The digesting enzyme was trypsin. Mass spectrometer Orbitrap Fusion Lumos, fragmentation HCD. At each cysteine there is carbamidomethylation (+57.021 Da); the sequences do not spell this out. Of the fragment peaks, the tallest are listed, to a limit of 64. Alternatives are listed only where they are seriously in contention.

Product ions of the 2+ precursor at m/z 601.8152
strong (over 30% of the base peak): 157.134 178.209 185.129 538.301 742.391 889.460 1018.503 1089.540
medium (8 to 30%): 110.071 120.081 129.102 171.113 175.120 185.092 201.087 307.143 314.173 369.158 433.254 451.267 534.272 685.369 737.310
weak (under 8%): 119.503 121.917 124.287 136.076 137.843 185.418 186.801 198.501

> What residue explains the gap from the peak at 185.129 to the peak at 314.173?
Gap 129.044: glutamate (E), residue mass 129.043.

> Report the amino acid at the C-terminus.
Arginine, i.e. R.

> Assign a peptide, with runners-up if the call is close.
LAEFGFSLYR, 0.99

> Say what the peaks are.
F immonium 120.081
Y immonium 136.076
a2 157.134
y1 175.120
b2 185.129
AE internal 201.087
b3 314.173
y3-H2O 433.254
y3 451.267
y4 538.301
y5 685.369
y6 742.391
y7 889.460
y8 1018.503
y9 1089.540

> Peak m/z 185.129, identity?
m/z 185.129 = b2; the first 2 residues (LA), charge 1+.